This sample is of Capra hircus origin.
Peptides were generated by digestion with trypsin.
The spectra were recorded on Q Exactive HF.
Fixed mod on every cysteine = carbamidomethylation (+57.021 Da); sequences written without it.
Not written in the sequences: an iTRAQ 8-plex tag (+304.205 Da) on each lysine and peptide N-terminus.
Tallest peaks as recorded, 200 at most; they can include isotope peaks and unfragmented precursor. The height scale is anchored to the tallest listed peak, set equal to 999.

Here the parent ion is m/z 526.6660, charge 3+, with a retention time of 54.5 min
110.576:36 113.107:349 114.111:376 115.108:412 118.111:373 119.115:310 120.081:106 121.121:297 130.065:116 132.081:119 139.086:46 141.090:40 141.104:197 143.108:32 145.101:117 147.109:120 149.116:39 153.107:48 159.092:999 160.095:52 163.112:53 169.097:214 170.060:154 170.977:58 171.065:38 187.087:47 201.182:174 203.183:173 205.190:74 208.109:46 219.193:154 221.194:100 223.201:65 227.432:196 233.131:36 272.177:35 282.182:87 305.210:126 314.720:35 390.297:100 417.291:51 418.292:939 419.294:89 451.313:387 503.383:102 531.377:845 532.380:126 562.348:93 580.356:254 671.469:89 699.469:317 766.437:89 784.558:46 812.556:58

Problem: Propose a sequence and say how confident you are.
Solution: LIPALWEK (99%)

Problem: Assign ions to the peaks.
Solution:
- 451.31: y1
- 580.36: y2
- 766.44: y3
- 418.29: b1
- 531.38: b2
- 699.47: b4
- 812.56: b5
- 562.35: y2-H2O
- 390.30: a1
- 503.38: a2
- 671.47: a4
- 784.56: a5
- 169.10: internal PA
- 159.09: imm W
- 305.21: tag ion
- 113.11: tag reporter
- 114.11: tag reporter
- 115.11: tag reporter
- 118.11: tag reporter
- 119.12: tag reporter
- 121.12: tag reporter
- 160.10: imm W isotope
- 419.29: b1 isotope
- 532.38: b2 isotope

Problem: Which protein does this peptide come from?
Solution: Pyroglutamyl-peptidase I (PGPEP1, A0A452G7R6), residues 57 to 64 (other genes whose proteins hold it: 4).